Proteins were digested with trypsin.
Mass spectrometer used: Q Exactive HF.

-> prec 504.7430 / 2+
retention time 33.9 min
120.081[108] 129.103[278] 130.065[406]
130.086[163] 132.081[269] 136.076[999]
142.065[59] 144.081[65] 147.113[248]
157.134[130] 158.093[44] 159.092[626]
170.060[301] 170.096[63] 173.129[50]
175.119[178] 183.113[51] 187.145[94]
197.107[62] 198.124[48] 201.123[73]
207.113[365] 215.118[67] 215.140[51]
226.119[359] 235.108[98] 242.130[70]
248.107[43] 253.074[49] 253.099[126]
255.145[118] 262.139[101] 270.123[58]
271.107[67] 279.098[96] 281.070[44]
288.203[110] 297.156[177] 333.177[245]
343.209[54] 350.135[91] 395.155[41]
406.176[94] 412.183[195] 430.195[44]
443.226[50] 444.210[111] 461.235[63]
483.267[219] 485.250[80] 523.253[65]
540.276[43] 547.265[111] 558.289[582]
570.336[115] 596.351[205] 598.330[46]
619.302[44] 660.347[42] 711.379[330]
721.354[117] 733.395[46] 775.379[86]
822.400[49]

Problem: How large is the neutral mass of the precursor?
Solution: 1007.471 Da, obtained as 2 × (m/z − 1.00728).

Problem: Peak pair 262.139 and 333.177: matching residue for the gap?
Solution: The spacing comes out at 71.038. That corresponds to alanine (A), residue mass 71.037.

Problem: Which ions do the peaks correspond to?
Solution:
147.113	y1+
262.139	y2+
333.177	y3+
461.235	y4+
558.289	y5+
721.354	y6+
822.400	y7+
129.103	y1-H2O+
130.086	y1-NH3+
443.226	y4-H2O+
444.210	y4-NH3+
540.276	y5-H2O+
270.123	b2-H2O+
297.156	int(PQA)
412.183	int(PQAD)
136.076	immonium Y
159.092	immonium W

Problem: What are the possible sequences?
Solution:
  WTYPQADK | 99%
Likely interfering peptide: AYDLGM[Oxidation]APR/2 at m/z 505.24, with y1+ 175.119, b2+ 235.108, y3+ 343.209, b3+ 350.135, y5+ 547.265, y6+ 660.347, y7+ 775.379